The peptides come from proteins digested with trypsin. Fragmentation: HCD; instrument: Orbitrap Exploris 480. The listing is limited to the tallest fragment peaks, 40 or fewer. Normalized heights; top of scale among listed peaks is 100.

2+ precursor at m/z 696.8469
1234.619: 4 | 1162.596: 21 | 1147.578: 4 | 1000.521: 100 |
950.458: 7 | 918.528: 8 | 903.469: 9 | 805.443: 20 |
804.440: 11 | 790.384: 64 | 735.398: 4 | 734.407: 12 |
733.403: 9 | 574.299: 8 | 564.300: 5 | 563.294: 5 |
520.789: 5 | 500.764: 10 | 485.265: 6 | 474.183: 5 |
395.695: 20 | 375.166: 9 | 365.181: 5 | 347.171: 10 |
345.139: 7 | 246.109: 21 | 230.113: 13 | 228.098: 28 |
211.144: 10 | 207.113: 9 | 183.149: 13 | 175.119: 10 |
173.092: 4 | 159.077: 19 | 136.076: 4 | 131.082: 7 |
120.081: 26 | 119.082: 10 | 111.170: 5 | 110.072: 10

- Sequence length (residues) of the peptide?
  It has 12 residues.

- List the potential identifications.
  1. SASFPLPQNFER	0.99

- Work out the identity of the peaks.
  Imm-F 120.081, a2 131.082, b2 159.077, y1 175.119, PL-CO internal 183.149, PL internal 211.144, b3-H2O 228.098, b3 246.109, b4-H2O 375.166, y6++ 395.695, y8++ 500.764, y9++ 574.299, y6 790.384, y7 903.469, y8 1000.521, y10 1234.619

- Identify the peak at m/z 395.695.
  The peak at m/z 395.695 is assigned to y6++, which represents the last 6 residues (PQNFER), charge 2+.

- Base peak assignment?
  That's y8 at m/z 1000.521, in other words the last 8 residues (PLPQNFER), charge 1+.